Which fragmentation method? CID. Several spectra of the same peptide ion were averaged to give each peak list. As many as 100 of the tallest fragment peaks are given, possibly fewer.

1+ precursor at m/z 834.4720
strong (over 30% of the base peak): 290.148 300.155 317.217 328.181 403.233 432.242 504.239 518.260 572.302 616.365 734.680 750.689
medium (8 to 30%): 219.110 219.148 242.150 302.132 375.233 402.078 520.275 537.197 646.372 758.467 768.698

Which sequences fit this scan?
FAALDVAK
Confidence: firm

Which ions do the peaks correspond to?
- 219.11: b2
- 290.15: b3
- 300.16: int(ALD)
- 317.22: y3
- 328.18: int(LDV)
- 375.23: a4
- 403.23: b4
- 432.24: y4
- 518.26: b5
- 616.37: y6

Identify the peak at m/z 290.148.
The peak at m/z 290.148 belongs to b3, i.e. the first 3 residues (FAA), charge 1+.

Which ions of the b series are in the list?
b2, b3, b4 and b5.

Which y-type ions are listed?
y3, y4 and y6.